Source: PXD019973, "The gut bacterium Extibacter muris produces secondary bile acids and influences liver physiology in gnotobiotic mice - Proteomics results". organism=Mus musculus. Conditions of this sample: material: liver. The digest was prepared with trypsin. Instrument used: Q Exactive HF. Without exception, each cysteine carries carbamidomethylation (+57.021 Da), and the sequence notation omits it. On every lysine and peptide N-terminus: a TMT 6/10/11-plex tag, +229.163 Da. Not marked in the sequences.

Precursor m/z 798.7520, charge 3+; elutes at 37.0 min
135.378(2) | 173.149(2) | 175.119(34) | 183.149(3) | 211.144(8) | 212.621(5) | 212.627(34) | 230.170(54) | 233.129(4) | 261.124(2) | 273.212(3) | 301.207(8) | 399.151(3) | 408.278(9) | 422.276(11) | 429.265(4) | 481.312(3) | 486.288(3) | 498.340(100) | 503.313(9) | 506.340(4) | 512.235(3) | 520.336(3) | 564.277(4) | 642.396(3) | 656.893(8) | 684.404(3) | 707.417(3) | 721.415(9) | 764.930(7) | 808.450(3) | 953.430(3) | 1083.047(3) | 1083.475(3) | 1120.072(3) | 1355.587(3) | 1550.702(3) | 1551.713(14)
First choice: AQGKPVSGQ[+0.9840]ESSQSPYER - leaning; AQGKPVSGQESSQSPYER via the M+1 peak - doubtful
The extra dalton could be deamidation or an isotope peak.
From protein: Protein transport protein Sec31A (Sec31a, Q3UPL0) | Protein positions: 788-805 | Organism: Mus musculus | Measured neutral mass: 2393.234 Da
Peak labels (best match):
| m/z | ion |
|---|---|
| 175.119 | y1+ |
| 564.277 | y4+ |
| 953.430 | y8+ |
| 1355.587 | y12+ |
| 1551.713 | y14+ |
| 301.207 | b1+ |
| 429.265 | b2+ |
| 486.288 | b3+ |
| 422.276 | b4++ |
| 520.336 | b6++ |
| 656.893 | b9++ |
| 721.415 | b10++ |
| 764.930 | b11++ |
| 808.450 | b12++ |
| 273.212 | a1+ |
| 230.170 | tag ion |